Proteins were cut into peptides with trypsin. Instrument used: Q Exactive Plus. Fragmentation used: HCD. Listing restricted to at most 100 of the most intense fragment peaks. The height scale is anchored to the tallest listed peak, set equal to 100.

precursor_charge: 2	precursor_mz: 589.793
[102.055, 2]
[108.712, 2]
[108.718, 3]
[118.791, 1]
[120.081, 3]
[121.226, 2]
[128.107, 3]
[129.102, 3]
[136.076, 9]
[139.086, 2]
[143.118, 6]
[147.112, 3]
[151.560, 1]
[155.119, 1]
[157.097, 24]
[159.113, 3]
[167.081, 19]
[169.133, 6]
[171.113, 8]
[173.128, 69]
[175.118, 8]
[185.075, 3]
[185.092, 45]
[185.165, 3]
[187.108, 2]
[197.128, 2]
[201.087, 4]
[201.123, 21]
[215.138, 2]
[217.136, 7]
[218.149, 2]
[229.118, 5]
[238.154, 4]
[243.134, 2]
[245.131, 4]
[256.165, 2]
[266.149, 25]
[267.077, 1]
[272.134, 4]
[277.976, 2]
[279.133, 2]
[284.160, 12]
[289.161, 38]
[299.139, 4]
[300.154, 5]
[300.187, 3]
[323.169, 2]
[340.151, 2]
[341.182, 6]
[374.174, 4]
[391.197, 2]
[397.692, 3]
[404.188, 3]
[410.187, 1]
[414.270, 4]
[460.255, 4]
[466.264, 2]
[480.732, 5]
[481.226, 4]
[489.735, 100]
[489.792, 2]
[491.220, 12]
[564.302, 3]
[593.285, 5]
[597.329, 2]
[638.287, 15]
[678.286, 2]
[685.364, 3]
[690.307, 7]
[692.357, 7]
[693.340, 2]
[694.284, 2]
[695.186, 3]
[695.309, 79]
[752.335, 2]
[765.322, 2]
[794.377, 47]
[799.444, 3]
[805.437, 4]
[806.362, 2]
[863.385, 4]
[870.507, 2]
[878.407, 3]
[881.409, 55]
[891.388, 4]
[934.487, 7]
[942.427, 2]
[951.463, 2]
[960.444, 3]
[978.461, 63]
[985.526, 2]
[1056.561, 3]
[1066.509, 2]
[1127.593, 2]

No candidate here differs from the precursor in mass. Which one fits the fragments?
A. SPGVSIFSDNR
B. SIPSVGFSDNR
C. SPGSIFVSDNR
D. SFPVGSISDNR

Answer: B
b and y ions matched to peaks: 7 for A, 12 for B, 5 for C and 4 for D.

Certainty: 0.99
Fragment annotation:
m/z 120.081: immonium F
m/z 129.102: internal VG-CO
m/z 157.097: internal VG
m/z 159.113: internal SV-CO
m/z 167.081: internal PS-H2O
m/z 173.128: a2
m/z 175.118: y1
m/z 185.092: internal PS
m/z 187.108: internal SV
m/z 201.123: b2
m/z 266.149: internal PSV-H2O
m/z 272.134: y2-NH3
m/z 284.160: internal PSV
m/z 289.161: y2
m/z 341.182: internal PSVG
m/z 391.197: internal SVGF
m/z 397.692: y7²⁺
m/z 404.188: y3
m/z 466.264: b5-H2O
m/z 480.732: y9-H2O²⁺
m/z 481.226: y9-NH3²⁺
m/z 489.735: y9²⁺
m/z 491.220: y4
m/z 638.287: y5
m/z 678.286: y6-NH3
m/z 695.309: y6
m/z 794.377: y7
m/z 881.409: y8
m/z 960.444: y9-H2O
m/z 978.461: y9